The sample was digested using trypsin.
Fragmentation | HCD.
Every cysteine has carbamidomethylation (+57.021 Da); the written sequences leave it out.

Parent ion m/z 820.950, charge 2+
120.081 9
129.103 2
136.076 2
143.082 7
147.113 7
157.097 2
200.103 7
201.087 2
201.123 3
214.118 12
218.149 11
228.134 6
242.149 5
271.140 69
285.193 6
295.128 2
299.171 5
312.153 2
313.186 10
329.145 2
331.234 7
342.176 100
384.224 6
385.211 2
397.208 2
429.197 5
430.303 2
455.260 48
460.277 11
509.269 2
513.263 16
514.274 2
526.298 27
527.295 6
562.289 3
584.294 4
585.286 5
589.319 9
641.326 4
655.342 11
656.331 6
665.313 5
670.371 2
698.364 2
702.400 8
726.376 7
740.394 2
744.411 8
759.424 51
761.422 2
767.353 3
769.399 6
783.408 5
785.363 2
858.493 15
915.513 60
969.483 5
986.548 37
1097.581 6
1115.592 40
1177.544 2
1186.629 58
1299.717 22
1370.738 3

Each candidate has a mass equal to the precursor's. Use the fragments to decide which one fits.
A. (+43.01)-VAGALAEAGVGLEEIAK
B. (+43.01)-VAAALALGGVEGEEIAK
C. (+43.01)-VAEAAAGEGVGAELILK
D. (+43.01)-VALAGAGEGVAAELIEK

Choice A ((+43.01)-VAGALAEAGVGLEEIAK).

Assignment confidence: 99%
Explained peaks:
* 342.176 = b4
* 271.140 = b3
* 915.513 = y9
* 1186.629 = y12
* 759.424 = y7
* 455.260 = b5
* 1115.592 = y11
* 986.548 = y10
* 526.298 = b6
* 1299.717 = y13
* 858.493 = y8
* 214.118 = b2
* 655.342 = b7
* 218.149 = y2
* 460.277 = y4
* 313.186 = AGAL internal
* 589.319 = y5
* 702.400 = y6
* 726.376 = b8
* 143.082 = b1
* 147.113 = y1
* 200.103 = AGA internal
* 331.234 = y3
* 1097.581 = y11-H2O
* 228.134 = AGV internal
* 242.149 = GAL internal
* 429.197 = GLEE internal
* 201.123 = y2-NH3
* 329.145 = AEAG internal
* 201.087 = AE internal
* 129.103 = y1-H2O
* 157.097 = GV internal